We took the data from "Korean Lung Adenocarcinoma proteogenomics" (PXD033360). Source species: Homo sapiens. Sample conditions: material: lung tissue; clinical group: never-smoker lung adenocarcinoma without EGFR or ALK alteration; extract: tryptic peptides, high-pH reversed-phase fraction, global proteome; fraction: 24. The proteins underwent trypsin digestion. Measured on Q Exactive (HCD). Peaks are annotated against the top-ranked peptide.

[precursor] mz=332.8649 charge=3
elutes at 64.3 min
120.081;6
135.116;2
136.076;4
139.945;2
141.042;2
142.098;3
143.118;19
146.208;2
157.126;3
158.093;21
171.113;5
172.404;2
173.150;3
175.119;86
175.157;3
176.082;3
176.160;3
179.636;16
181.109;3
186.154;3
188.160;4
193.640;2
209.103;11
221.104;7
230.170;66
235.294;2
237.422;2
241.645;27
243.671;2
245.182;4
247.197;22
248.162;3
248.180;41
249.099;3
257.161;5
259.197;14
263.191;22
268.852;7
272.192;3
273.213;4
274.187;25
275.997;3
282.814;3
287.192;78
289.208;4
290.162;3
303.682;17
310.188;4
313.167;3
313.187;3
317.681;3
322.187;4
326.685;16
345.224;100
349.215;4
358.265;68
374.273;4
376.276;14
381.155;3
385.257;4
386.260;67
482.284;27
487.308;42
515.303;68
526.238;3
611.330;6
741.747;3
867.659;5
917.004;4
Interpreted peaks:
345.22 → y3
175.12 → y1
287.19 → b1
358.27 → a2
515.30 → b3
386.26 → b2
230.17 → intact tag
487.31 → a3
482.28 → y4
241.65 → y4^2+
274.19 → y2
158.09 → y1-NH3
143.12 → internal AV-CO
326.69 → b4^2+
259.20 → a1
209.10 → internal HA
611.33 → y5
171.11 → internal AV
257.16 → y2-NH3
317.68 → b4-H2O^2+
181.11 → internal HA-CO
Likeliest peptide: (+229.16)-GVEHAVR
Chance of being right: 0.99
Modifications: a TMT 6/10/11-plex tag on the N-terminus | Precursor error: +1.4 ppm | Explained intensity: 74% | Cleavages seen: 6 of 6 | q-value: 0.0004 | Protein's organism: Homo sapiens | Stretches of unproven order: none